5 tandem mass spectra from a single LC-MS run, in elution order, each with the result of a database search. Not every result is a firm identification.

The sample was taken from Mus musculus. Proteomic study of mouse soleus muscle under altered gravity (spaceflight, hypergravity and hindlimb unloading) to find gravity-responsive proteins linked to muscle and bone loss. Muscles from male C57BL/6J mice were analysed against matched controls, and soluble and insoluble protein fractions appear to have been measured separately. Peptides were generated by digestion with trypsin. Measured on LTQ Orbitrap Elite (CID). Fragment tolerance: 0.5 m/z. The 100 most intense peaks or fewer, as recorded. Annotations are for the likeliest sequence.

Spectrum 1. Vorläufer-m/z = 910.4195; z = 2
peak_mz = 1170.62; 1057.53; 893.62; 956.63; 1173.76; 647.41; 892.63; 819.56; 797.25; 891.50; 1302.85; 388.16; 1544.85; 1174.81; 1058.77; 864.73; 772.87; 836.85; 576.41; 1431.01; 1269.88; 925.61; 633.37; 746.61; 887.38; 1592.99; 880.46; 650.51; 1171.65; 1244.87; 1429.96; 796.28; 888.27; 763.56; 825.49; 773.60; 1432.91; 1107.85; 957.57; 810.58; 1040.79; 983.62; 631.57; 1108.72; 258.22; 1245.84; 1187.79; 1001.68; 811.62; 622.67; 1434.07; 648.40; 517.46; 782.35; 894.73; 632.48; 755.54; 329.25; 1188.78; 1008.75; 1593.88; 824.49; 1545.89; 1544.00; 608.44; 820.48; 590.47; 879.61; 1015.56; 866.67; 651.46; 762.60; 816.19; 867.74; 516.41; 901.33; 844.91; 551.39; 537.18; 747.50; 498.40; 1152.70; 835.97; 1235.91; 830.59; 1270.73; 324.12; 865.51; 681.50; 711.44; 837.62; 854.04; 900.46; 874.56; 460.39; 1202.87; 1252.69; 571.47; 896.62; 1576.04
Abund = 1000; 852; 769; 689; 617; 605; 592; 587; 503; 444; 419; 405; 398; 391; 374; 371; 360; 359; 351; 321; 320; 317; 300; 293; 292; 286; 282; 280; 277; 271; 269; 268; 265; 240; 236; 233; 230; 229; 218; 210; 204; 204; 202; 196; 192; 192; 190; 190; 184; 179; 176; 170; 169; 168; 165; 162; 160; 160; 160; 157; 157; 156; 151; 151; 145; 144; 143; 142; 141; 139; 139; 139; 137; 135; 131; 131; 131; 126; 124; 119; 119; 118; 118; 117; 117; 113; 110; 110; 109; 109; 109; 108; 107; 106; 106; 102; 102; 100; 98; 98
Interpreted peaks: y4 576.41 | y5 647.41 | y6 762.60 | y7 819.56 | y8 956.63 | y9 1057.53 | y10 1170.62 | y11 1269.88 | y12 1432.91 | y13 1592.99 | y13++ 797.25 | b3 388.16 | b4 551.39 | b5 650.51 | b6 763.56 | b7 864.73 | b8 1001.68 | b10 1173.76 | b11 1244.87 | b12 1429.96 | b13 1544.85 | y2-H2O 258.22 | y10-H2O 1152.70 | b5-NH3 633.37 | b6-NH3 746.61 | b8-H2O 983.62 | y5 isotope 648.40 | b5 isotope 651.46 | b6-NH3 isotope 747.50 | y7 isotope 820.48 | y8 isotope 957.57 | y10 isotope 1171.65 | b10 isotope 1174.81 | b11 isotope 1245.84 | y11 isotope 1270.73 | y12 isotope 1434.07 | b13 isotope 1545.89 | y13 isotope 1593.88
Top candidate: NIC[Carbamidomethyl]YVITHGDAK[Carbamidomethyl]DQE
Reliability: 65%
Other candidates: NIC[Carbamidomethyl]YVITHGDAKD[Carbamidomethyl]QE 10%
These differ only in where the modification sits.

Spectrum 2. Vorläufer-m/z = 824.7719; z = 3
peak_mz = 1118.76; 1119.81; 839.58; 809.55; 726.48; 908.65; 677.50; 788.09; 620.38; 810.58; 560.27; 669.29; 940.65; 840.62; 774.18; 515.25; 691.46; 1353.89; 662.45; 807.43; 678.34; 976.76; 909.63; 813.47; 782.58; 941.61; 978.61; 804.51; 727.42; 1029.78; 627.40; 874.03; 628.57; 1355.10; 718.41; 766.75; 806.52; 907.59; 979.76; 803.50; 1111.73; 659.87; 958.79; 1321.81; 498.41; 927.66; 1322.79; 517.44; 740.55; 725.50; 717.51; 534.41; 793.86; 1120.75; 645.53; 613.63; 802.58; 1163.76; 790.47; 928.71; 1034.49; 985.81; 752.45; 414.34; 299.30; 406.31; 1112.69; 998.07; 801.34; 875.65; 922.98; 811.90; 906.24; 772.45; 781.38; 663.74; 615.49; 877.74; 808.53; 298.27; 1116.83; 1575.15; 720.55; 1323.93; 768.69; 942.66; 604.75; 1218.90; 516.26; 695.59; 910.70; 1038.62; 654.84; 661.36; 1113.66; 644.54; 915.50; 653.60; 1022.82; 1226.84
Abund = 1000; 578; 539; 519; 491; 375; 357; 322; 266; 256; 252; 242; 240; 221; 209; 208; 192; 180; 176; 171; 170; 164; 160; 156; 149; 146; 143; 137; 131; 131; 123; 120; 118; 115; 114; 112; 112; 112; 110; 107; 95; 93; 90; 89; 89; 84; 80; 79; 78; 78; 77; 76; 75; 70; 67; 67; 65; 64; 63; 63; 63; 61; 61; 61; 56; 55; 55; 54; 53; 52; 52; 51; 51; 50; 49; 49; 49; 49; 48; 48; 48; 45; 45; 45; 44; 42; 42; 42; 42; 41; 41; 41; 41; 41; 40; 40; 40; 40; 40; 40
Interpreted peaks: y4 406.31 | y5 534.41 | y6 662.45 | y7 809.55 | y8 908.65 | y10 1118.76 | y14++ 766.75 | b5 627.40 | b6 726.48 | b7 839.58 | b8 940.65 | b10 1111.73 | b11++ 613.63 | b12 1353.89 | b12++ 677.50 | b14++ 782.58 | y5-NH3 517.44 | y6-H2O 644.54 | y6-NH3 645.53 | b6 isotope 727.42 | y7 isotope 810.58 | b7 isotope 840.62 | y8 isotope 909.63 | b8 isotope 941.61 | y10 isotope 1119.81
Top candidate: RNENLVITGNNQPIVFQQGTTK isolated at M+1
Reliability: 40%
Other candidates: RNEN[Deamidated]LVITGNNQPIVFQQGTTK 15%; RN[Deamidated]ENLVITGNNQPIVFQQGTTK 15%; RNENLVITGNN[Deamidated]QPIVFQQGTTK 5%

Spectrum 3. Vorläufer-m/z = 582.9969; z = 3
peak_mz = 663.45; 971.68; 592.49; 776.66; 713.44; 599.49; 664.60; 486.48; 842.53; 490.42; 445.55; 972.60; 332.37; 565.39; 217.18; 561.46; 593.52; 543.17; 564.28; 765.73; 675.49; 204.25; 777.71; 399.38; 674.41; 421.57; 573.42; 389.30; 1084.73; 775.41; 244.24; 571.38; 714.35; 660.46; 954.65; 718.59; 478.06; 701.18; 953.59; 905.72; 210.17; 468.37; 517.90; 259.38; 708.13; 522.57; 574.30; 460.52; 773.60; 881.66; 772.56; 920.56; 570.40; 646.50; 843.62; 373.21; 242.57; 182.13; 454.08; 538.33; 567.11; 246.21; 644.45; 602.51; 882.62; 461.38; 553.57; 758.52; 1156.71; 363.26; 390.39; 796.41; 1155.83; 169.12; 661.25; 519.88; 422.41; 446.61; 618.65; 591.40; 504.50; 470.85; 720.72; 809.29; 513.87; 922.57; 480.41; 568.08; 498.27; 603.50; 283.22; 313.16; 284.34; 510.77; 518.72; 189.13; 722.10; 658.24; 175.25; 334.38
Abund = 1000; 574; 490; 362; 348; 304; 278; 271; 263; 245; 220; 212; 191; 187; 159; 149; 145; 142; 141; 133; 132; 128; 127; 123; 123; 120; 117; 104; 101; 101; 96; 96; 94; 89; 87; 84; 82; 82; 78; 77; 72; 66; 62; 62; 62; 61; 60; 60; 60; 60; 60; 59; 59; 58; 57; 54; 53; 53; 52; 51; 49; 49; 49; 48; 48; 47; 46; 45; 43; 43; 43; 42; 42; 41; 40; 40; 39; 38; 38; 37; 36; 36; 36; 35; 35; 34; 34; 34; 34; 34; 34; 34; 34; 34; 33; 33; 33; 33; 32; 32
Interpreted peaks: none made
Top candidate: no confident match

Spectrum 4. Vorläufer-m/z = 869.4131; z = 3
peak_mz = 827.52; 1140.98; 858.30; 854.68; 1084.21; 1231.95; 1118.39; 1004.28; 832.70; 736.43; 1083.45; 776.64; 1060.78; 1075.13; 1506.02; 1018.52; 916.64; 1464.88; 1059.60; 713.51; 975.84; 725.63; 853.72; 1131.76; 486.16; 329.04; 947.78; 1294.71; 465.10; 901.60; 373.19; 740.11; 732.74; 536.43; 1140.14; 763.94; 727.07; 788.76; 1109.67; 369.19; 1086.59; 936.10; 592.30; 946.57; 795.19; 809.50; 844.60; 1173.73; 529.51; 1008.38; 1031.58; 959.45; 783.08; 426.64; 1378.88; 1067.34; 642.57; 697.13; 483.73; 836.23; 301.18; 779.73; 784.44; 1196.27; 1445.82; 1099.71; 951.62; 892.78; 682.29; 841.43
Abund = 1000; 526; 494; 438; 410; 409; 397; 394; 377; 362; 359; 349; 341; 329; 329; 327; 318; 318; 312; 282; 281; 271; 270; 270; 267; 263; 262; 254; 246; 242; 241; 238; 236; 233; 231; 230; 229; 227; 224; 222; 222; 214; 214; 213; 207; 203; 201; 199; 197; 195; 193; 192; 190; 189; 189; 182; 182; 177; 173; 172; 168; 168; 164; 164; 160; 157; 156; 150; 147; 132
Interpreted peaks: y16++ 916.64 | b10++ 592.30 | b15++ 901.60 | y3-H2O 369.19 | b16-H2O++ 936.10 | b4 or y4 486.16 | y18++ or b18++ 1060.78
Top candidate: DLKERMAHAMNEYPDSC[Carbamidomethyl]AVLVR isolated at M+1
Reliability: 35%

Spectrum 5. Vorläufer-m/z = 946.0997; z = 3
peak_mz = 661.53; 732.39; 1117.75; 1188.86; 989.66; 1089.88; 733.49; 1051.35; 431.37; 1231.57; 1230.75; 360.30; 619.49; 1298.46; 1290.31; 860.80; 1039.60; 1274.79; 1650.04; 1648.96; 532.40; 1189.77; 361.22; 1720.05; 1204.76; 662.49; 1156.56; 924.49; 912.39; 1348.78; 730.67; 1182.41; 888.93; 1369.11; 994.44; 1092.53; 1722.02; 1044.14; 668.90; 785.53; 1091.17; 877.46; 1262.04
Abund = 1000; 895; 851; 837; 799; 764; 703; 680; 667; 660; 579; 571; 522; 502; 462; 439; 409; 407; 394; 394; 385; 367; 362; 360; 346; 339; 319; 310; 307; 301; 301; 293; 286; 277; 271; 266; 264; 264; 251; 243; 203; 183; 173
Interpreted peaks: y3 360.30 | y4 431.37 | y5 532.40 | y6 661.53 | y7 732.39 | y9 989.66 | y11 1117.75 | y12 1188.86 | y19++ 1051.35 | y21++ 1182.41 | y23++ 1298.46 | b13 1648.96 | b14 1720.05 | b15++ 888.93 | b16++ 924.49 | b23++ 1274.79 | b18-H2O++ 1044.14 | b14++ or y8 860.80 | y6 isotope 662.49 | y12 isotope 1189.77 | b13 isotope 1650.04
Top candidate: [Carbamidomethyl]-AIMTYVSC[Carbamidomethyl]FYHAFAGAEQAETAANR
Reliability: 50%
Other candidates: AIM[Carbamidomethyl]TYVSC[Carbamidomethyl]FYHAFAGAEQAETAANR 15%
These differ only in where the modification sits.